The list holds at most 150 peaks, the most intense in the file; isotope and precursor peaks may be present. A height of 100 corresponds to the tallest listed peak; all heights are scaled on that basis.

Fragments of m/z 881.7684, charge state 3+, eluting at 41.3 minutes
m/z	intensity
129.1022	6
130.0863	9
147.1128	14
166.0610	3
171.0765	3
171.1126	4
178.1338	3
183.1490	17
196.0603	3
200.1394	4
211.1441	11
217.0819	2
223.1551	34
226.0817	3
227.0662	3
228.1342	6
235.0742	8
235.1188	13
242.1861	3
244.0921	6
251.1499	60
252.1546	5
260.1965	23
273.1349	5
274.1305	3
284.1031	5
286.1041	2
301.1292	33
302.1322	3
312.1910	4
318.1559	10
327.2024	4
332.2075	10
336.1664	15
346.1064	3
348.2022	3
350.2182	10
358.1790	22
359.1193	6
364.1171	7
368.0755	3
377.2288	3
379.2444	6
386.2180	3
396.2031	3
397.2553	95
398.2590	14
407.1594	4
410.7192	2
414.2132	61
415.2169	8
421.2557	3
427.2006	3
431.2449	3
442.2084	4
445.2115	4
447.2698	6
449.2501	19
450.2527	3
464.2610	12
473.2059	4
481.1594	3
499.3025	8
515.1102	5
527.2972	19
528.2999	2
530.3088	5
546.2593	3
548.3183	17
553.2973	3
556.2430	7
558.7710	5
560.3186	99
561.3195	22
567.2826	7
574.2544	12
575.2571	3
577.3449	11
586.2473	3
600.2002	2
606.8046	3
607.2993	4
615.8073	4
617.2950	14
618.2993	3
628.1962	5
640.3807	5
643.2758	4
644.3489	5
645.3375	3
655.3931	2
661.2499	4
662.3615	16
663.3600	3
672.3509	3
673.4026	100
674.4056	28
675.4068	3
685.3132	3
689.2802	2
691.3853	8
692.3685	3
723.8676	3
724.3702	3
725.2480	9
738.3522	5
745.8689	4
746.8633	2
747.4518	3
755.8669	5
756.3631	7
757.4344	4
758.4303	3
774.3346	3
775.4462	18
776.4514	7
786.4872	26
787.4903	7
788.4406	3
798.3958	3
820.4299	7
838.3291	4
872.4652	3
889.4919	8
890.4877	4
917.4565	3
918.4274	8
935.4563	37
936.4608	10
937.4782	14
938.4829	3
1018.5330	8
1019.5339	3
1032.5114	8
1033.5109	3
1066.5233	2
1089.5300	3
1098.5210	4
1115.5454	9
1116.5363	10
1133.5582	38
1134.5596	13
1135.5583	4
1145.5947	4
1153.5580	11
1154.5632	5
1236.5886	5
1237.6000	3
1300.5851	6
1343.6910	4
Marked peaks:
147.1128,y1+ +K
260.1965,y2+ +I
397.2553,y3+ +H
560.3186,y4+ +Y
673.4026,y5+ +L
786.4872,y6+ +L
937.4782,y7+ +C[Trioxidation]
1066.5233,y8+ +E
1153.5580,y9+ +S
1300.5851,y10+ +M[Oxidation]
755.8669,y12++ +PL
336.1664,b3+ +TPH
449.2501,b4+ +L
548.3183,b5+ +V
662.3615,b6+ +N
775.4462,b7+ +L
889.4919,b8+ +N
1018.5330,b9+ +E
1133.5582,b10+ +D
567.2826,b10++
615.8073,b11++ +P
1343.6910,b12+ +L
672.3509,b12++
745.8689,b13++ +M[Oxidation]
129.1022,y1-H2O+
130.0863,y1-NH3+
242.1861,y2-H2O+
379.2444,y3-H2O+
1236.5886,y10-CH4SO+
723.8676,y12-CH4SO++
746.8633,y12-H2O++
318.1559,b3-H2O+
530.3088,b5-H2O+
644.3489,b6-H2O+
645.3375,b6-NH3+
757.4344,b7-H2O+
872.4652,b8-NH3+
1115.5454,b10-H2O+
1116.5363,b10-NH3+
558.7710,b10-NH3++
606.8046,b11-H2O++
607.2993,b11-NH3++
171.1126,a2+
421.2557,a4+
747.4518,a7+
183.1490,internal PL-CO
200.1394,internal NL-CO
211.1441,internal PL
217.0819,internal SE
223.1551,internal HL-CO
226.0817,internal NE-H2O
228.1342,internal NL
235.0742,internal M[Oxidation]S
235.1188,internal PH
244.0921,internal NE
251.1499,internal HL
273.1349,internal YH-CO
301.1292,internal YH
327.2024,internal LVN
346.1064,internal M[Oxidation]SE-H2O
348.2022,internal PHL
350.2182,internal HLV
358.1790,internal PLM[Oxidation]
359.1193,internal NED
364.1171,internal M[Oxidation]SE
368.0755,internal SEC[Trioxidation]
414.2132,internal LYH
445.2115,internal PLM[Oxidation]S
447.2698,internal PHLV
464.2610,internal HLVN
473.2059,internal DPLM[Oxidation]
481.1594,internal SEC[Trioxidation]L
515.1102,internal M[Oxidation]SEC[Trioxidation]
527.2972,internal LLYH
574.2544,internal PLM[Oxidation]SE
725.2480,internal PLM[Oxidation]SEC[Trioxidation]
252.1546,internal HL M+1
302.1322,internal YH M+1
398.2590,y3+ M+1
415.2169,internal LYH M+1
450.2527,b4+ M+1
528.2999,internal LLYH M+1
561.3195,y4+ M+1
575.2571,internal PLM[Oxidation]SE M+1
663.3600,b6+ M+1
674.4056,y5+ M+1
675.4068,y5+ M+2
724.3702,y12-CH4SO++ M+1
756.3631,y12++ M+1
776.4514,b7+ M+1
787.4903,y6+ M+1
890.4877,b8+ M+1
938.4829,y7+ M+1
1019.5339,b9+ M+1
1134.5596,b10+ M+1
1135.5583,b10+ M+2
1154.5632,y9+ M+1
1237.6000,y10-CH4SO+ M+1
Sequence: TPHLVNLNEDPLM[Oxidation]SEC[Trioxidation]LLYHIK 90%
Modified residues: oxidation on M13 and trioxidation on C16; Formula: C115H183N29O38S2; Mass error: +4.3 ppm; Source protein: Kinesin-like protein KIF1C (KIF1C, O43896); Residues: 498-519; Organism: Homo sapiens; Measured neutral mass: 2642.283 Da

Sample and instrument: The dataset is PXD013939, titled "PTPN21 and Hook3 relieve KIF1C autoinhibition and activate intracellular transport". Sample origin: Homo sapiens. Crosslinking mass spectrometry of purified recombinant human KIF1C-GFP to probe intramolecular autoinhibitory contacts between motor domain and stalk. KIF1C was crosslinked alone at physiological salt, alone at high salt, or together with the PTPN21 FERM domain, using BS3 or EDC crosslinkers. Sample details: material: purified recombinant KIF1C-GFP with PTPN21 FERM domain; treatment: PTPN21 FERM domain; salt: 150 mM NaCl. The digestion used trypsin. Data were collected on Orbitrap Fusion.